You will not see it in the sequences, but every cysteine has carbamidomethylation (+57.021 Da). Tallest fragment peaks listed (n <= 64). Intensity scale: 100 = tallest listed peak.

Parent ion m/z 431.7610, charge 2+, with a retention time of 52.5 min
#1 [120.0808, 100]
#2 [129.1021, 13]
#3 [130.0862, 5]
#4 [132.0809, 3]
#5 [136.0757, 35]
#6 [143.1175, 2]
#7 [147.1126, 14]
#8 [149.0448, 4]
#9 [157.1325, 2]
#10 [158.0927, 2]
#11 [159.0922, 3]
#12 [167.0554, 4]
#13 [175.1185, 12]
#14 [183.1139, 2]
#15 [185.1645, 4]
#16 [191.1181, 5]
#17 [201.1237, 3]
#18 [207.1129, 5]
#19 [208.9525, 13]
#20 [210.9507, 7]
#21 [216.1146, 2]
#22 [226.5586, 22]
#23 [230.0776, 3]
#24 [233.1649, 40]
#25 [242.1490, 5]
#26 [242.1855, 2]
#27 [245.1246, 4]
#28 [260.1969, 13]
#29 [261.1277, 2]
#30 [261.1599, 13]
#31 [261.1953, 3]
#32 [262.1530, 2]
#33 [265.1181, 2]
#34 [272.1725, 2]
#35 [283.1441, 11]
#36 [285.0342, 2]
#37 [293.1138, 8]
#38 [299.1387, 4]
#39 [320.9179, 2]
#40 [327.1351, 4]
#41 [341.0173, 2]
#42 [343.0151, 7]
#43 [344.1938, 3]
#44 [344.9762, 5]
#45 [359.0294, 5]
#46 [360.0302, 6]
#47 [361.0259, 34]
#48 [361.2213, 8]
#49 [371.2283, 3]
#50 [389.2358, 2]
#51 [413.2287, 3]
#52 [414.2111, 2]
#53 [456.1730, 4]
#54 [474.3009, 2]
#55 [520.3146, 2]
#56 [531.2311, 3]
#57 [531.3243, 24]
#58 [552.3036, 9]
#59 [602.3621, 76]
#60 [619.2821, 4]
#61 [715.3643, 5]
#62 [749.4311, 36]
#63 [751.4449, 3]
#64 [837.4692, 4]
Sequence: IFAGIVSR
Conf.: firm
Modified residues: none; Formula: C40H67N11O10; Monoisotopic mass: 861.5072 Da; Precursor mass error: +0.2 ppm; Intensity explained: 51%; Bonds covered: 7 of 7; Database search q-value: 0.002; Measured neutral mass: 861.507 Da; Peptide ends: one end was not made by the enzyme
Ion assignments:
ion	m/z
y1	175.12
y2	262.15
y3	361.22
y4	474.30
y5	531.32
y6	602.36
y7	749.43
b2	261.16
y1-NH3	158.09
y2-NH3	245.12
y3-NH3	344.19
a2	233.16
int. AGI	242.15
Imm-F	120.08

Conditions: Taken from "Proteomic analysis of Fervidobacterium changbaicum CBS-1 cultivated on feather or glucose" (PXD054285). The specimen is from Fervidobacterium changbaicum. Recorded for this sample: strain: CBS-1; genome: CP026721. Peptides were produced with trypsin as the protease. These spectra were measured on Orbitrap Exploris 480.